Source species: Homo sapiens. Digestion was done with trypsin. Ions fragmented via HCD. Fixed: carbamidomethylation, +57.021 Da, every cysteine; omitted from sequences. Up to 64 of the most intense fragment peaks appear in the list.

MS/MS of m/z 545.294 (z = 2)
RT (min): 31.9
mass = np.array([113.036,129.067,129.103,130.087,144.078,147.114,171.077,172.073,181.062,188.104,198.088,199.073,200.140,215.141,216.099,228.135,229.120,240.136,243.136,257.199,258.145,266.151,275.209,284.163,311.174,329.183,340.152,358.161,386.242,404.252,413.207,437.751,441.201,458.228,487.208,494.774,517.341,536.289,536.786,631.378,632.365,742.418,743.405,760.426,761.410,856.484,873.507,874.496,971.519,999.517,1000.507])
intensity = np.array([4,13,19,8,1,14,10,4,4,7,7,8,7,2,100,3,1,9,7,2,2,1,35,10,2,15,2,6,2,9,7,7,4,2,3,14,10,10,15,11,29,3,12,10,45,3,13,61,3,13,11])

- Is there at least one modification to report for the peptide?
  Yes, deamidation on N5.

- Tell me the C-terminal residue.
  Lysine, K.

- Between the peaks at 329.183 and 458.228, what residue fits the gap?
  Here the gap is 129.045, a match for glutamate (E) with its residue mass of 129.043.

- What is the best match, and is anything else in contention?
  TNLEN[Deamidated]LEKK
Reliability: near certain
Alternatives: n/a

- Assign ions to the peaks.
  129.103 is y1-H2O, 130.087 is y1-NH3, 147.114 is y1, 188.104 is a2, 198.088 is b2-H2O, 199.073 is b2-NH3, 200.140 is internal NL-CO, 215.141 is internal LE-CO, 216.099 is b2, 228.135 is internal NL, 229.120 is internal N[Deamidated]L, 240.136 is internal EK-H2O, 243.136 is internal LE, 257.199 is y2-H2O, 258.145 is internal EK, 275.209 is y2, 311.174 is b3-H2O, 329.183 is b3, 340.152 is internal LEN[Deamidated]-H2O, 358.161 is internal LEN[Deamidated], 386.242 is y3-H2O, 404.252 is y3, 437.751 is y7^2, 441.201 is b4-NH3, 458.228 is b4, 487.208 is internal EN[Deamidated]LE, 494.774 is y8^2, 517.341 is y4, 536.289 is precursor-H2O^2, 536.786 is precursor-NH3^2, 632.365 is y5, 743.405 is y6-H2O, 761.410 is y6, 856.484 is y7-H2O, 874.496 is y7, 971.519 is y8-NH3

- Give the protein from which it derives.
  V-type proton ATPase subunit C 2 (ATP6V1C2, Q8NEY4), residues 147 to 155.

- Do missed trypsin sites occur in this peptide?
  1, located after K8.

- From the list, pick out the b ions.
  b2, b3 and b4.